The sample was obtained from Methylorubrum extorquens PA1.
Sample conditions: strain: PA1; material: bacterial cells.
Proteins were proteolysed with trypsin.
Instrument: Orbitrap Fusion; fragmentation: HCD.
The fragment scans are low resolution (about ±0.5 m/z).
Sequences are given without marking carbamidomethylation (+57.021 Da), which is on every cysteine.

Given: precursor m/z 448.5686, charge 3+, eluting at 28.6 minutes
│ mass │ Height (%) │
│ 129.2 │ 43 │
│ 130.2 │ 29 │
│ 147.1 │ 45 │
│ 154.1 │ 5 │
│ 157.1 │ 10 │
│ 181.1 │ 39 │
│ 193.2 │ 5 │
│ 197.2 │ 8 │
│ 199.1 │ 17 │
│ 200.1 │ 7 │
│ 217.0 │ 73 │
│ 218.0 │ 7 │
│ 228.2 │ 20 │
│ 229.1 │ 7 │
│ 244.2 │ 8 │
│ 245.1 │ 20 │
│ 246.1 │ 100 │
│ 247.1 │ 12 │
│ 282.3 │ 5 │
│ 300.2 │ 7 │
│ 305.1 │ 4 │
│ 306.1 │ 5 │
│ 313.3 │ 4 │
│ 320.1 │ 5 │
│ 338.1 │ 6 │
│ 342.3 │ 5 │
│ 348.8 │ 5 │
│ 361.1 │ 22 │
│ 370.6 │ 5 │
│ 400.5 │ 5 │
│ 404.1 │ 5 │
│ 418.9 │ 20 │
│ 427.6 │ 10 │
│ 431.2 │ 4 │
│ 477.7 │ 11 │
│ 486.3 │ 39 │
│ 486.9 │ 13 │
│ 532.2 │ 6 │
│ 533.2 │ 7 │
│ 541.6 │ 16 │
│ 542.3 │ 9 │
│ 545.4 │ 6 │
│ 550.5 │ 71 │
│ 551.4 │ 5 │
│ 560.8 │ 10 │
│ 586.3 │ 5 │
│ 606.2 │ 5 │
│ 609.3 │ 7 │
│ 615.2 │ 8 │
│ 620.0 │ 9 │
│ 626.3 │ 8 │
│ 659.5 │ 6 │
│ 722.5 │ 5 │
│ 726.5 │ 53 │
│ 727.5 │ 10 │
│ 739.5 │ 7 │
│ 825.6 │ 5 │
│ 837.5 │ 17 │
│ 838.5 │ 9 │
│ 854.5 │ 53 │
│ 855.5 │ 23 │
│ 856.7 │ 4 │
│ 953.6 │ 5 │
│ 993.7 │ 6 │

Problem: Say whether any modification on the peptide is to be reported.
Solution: No, nothing to report.

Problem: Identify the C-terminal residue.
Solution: K, that is, lysine.

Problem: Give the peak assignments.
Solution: y1 +K (147.1), y2 +V (246.1), y3 +D (361.1), y3²⁺ (181.1), y5 +AL (545.4), y6 +N (659.5), y9²⁺ +GRV (486.3), y10²⁺ +Q (550.5), y11²⁺ +E (615.2), b2 +DE (245.1), b5 +QGR (586.3), y1-H2O (129.2), y2-H2O (228.2), a2 (217.0), y9-NH3²⁺ or y9-H2O²⁺ (477.7)

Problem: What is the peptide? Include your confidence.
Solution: DEQGRVNALDVK [almost certain]

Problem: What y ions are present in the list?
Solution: y1, y2, y3, y5, y6, y9, y10 and y11.

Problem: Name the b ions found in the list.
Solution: b2 and b5.

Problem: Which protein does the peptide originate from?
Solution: Co-chaperonin GroES (groS, A0A2N9AI53), residues 70 to 81 (shared; other genes: 1).

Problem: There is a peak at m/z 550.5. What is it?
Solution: The ion observed at m/z 550.5 is y10²⁺. It represents the last 10 residues (QGRVNALDVK), charge 2+.